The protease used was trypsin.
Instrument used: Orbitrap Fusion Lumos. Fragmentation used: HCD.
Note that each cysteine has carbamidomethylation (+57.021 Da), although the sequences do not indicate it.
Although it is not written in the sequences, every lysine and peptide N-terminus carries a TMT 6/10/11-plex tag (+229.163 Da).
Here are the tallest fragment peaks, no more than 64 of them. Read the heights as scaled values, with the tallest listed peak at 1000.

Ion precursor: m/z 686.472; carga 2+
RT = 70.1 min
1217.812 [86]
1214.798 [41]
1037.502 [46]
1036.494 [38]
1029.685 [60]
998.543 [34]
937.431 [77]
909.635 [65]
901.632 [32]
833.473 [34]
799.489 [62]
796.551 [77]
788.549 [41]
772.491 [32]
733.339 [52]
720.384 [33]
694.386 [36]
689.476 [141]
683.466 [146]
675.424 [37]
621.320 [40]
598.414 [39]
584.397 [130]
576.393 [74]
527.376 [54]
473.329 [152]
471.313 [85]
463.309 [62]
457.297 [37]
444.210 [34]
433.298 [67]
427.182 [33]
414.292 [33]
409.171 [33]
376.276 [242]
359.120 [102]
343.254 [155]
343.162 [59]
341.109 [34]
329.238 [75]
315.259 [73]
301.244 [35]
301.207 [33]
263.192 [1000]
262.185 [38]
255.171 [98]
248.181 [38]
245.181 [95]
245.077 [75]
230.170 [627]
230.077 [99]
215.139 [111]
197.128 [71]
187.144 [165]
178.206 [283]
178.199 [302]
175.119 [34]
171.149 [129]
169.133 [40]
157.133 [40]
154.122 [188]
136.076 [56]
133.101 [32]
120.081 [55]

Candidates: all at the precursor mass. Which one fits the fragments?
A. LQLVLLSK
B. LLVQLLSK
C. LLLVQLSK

(A)
Matched ions (b and y): 13 for A, 9 for B and 7 for C.

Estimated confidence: 0.99
Peak identities: 230.170 (cleaved tag), 315.259 (a1), 343.254 (b1), 376.276 (y1), 463.309 (y2), 471.313 (b2), 576.393 (y3), 584.397 (b3), 683.466 (b4), 689.476 (y4), 788.549 (y5), 796.551 (b5), 901.632 (y6), 909.635 (b6), 1029.685 (y7)